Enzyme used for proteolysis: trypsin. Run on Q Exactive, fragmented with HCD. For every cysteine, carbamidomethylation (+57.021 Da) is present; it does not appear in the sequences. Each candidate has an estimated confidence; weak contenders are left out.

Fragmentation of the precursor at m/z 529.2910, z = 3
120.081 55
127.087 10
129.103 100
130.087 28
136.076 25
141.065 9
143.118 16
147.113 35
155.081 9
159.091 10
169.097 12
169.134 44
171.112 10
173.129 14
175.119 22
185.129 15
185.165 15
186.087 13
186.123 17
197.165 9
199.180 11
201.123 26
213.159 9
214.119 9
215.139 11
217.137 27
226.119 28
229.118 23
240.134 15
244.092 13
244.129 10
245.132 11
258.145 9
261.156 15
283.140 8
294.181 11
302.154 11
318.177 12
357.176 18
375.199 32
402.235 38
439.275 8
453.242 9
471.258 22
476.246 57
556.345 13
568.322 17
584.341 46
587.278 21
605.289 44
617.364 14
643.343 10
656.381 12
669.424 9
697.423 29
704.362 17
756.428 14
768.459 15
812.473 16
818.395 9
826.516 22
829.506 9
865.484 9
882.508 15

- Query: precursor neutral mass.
  First m/z − 1.00728, then × 3: 1584.851 Da.

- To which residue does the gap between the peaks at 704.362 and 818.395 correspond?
  The gap comes to 114.033. The residue that fits is asparagine (N), residue mass 114.043.

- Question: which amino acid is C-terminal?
  K, lysine.

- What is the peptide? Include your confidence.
    KVNEILANVETGGNK [99%]

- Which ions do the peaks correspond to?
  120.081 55 none
127.087 10 none
129.103 100 y1-H2O
130.087 28 y1-NH3
136.076 25 none
141.065 9 none
143.118 16 none
147.113 35 y1
155.081 9 none
159.091 10 none
169.097 12 none
169.134 44 none
171.112 10 none
173.129 14 none
175.119 22 none
185.129 15 none
185.165 15 none
186.087 13 none
186.123 17 none
197.165 9 none
199.180 11 none
201.123 26 none
213.159 9 none
214.119 9 none
215.139 11 none
217.137 27 none
226.119 28 none
229.118 23 none
240.134 15 none
244.092 13 none
244.129 10 y2-NH3
245.132 11 none
258.145 9 none
261.156 15 y2
283.140 8 none
294.181 11 none
302.154 11 none
318.177 12 y3
357.176 18 NEI internal
375.199 32 y4
402.235 38 none
439.275 8 none
453.242 9 b4-H2O
471.258 22 b4
476.246 57 y5
556.345 13 a5
568.322 17 none
584.341 46 b5
587.278 21 y6-H2O
605.289 44 y6
617.364 14 none
643.343 10 none
656.381 12 none
669.424 9 none
697.423 29 b6
704.362 17 y7
756.428 14 none
768.459 15 b7
812.473 16 none
818.395 9 y8
826.516 22 none
829.506 9 none
865.484 9 b8-NH3
882.508 15 b8